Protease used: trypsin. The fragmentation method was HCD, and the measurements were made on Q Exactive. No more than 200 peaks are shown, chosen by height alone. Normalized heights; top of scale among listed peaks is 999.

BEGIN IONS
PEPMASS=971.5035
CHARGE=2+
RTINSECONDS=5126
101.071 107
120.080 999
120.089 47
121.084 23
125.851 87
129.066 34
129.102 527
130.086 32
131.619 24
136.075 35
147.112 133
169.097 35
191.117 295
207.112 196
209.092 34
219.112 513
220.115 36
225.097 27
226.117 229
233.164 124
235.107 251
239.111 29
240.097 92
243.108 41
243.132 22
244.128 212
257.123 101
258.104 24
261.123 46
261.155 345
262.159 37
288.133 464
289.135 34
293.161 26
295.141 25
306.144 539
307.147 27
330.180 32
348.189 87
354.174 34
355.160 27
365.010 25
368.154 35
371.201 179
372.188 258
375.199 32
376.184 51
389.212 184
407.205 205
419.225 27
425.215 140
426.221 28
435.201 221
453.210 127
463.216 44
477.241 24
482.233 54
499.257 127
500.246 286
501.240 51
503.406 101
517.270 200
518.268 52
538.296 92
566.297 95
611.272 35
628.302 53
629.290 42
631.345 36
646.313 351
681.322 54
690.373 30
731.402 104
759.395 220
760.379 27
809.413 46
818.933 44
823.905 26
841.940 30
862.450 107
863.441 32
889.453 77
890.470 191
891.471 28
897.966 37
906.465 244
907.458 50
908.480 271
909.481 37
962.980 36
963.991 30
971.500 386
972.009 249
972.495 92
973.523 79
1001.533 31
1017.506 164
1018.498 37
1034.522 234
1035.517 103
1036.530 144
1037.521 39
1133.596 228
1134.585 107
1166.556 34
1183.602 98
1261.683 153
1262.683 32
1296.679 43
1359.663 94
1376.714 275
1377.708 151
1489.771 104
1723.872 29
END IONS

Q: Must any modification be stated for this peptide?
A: The answer is no.

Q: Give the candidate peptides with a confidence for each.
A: FASFIDKVQFLEQQNK, probability 99%

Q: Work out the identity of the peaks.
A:
101.071 Q immonium
120.080 F immonium
121.084 F immonium 13C
129.102 y1-18
130.086 y1-17
147.112 y1
191.117 a2
207.112 internal SF-28
219.112 b2
220.115 b2 13C
235.107 internal SF
243.108 internal QN
243.132 internal LE
244.128 y2-17
257.123 internal QQ
261.155 y2
262.159 y2 13C
288.133 b3-18
289.135 b3-18 13C
306.144 b3
307.147 b3 13C
330.180 internal SFI-18
348.189 internal SFI
371.201 y3-18
372.188 y3-17
375.199 internal VQF
376.184 internal FID
389.212 y3
419.225 internal ASFI
425.215 a4
426.221 a4 13C
435.201 b4-18
453.210 b4
463.216 internal SFID
499.257 y4-18
500.246 y4-17
517.270 y4
538.296 a5
566.297 b5
628.302 y5-18
629.290 y5-17
631.345 y10^2+
646.313 y5
681.322 b6
759.395 y6
809.413 b7
818.933 y13^2+
862.450 y14^2+
890.470 b8-18
891.471 b8-18 13C
897.966 y15^2+
906.465 y7
908.480 b8
909.481 b8 13C
962.980 precursor-17^2+
971.500 precursor^2+
972.009 precursor^2+ 13C
1034.522 y8
1035.517 y8 13C
1036.530 b9
1133.596 y9
1183.602 b10
1261.683 y10
1262.683 y10 13C
1296.679 b11
1376.714 y11
1377.708 y11 13C

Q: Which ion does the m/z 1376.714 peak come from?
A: m/z 1376.714 is y11: the last 11 residues (DKVQFLEQQNK), charge 1+.

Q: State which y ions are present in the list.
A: y1, y2, y3, y4, y5, y6, y7, y8, y9, y10, y11, y13, y14 and y15.

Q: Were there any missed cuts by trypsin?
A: 1, C-terminal to K7.